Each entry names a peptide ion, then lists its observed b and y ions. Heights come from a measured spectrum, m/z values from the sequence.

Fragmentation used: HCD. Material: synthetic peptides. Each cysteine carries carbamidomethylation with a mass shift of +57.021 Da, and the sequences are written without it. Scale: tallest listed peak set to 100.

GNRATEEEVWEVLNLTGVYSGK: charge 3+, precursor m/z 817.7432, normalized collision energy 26
147.113 15 y1
204.134 11 y2
291.166 26 y3
444.196 11 b8++
454.230 37 y4
493.731 7 b9++
586.770 26 b10++
610.320 41 y6
651.291 85 b11++
700.826 48 b12++
711.367 70 y7
757.368 15 b13++
824.451 37 y8
870.931 33 b15++
887.385 33 b8
921.455 15 b16++
938.494 100 y9
986.454 67 b9
1051.578 44 y10
1150.647 26 y11
1172.533 22 b10
1279.689 19 y12
1301.576 41 b11
1400.644 15 b12
1693.880 7 y15

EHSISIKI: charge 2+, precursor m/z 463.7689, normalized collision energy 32
132.102 26 y1
260.197 79 y2
267.109 100 b2
354.141 30 b3
373.281 7 y3
398.222 34 b7++
399.248 21 y7++
460.313 20 y4
467.225 12 b4
554.257 33 b5
573.397 8 y5
660.429 42 y6
667.341 16 b6
795.436 8 b7

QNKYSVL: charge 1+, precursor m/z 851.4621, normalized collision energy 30
243.109 51 b2
371.204 45 b3
534.267 100 b4
609.361 85 y5
621.299 63 b5
720.367 52 b6

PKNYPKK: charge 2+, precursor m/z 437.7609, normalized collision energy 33
147.113 57 y1
226.155 100 b2
268.166 4 y4++
275.208 17 y2
340.198 24 b3
364.708 7 b6++
372.261 71 y3
389.235 13 y6++
503.261 14 b4
535.324 18 y4
649.367 44 y5
728.409 7 b6
777.462 44 y6

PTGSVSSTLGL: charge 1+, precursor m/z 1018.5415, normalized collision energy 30
199.108 37 b2
256.129 51 b3
302.207 17 y3
343.161 100 b4
403.255 10 y4
442.230 78 b5
529.262 54 b6
616.294 23 b7
676.388 13 y7
717.341 32 b8
820.441 6 y9
830.425 27 b9
887.447 16 b10